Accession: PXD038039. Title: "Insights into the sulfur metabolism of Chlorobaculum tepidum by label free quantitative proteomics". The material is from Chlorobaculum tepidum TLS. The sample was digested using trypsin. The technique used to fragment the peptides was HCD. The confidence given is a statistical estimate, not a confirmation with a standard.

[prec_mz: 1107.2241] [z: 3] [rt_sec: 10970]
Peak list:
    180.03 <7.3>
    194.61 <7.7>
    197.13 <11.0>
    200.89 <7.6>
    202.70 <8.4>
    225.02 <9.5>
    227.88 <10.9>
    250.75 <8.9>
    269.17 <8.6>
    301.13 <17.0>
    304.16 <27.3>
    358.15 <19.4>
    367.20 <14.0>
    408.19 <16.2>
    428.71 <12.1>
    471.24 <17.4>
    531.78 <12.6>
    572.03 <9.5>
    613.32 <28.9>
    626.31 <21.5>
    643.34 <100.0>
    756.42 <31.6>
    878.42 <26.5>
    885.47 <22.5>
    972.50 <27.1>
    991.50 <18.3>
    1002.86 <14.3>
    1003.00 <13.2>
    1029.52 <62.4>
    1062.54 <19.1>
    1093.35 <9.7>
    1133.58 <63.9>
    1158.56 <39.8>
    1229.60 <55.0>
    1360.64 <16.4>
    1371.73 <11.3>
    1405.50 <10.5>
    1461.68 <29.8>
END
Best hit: YHGLPFYIAAPVSTIDITMAEGSEIPIEER
Match probability: 99%
Could also be: none in contention
Chemical formula: C151H231N35O47S
Monoisotopic mass: 3318.6482 Da
Mass error: +0.7 ppm
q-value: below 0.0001
Protein match: Methylthioribose-1-phosphate isomerase (mtnA, Q8KBH1)
Taxon: Chlorobaculum tepidum
Stretches of unproven order: Y1-H2, P5-Y7, P11-I17, P26-E28, E29-R30
Assigned peaks:
197.13	int PV
301.13	b2
304.16	y2
358.15	b3
408.19	int PFY
471.24	b4
531.78	b9++
613.32	int PVSTID
626.31	y5-NH3
643.34	y5
756.42	y6
878.42	b7
885.47	y7
972.50	y8
991.50	b8
1029.52	y9
1062.54	b9
1133.58	b10
1158.56	y10
1229.60	y11
1360.64	y12
1461.68	y13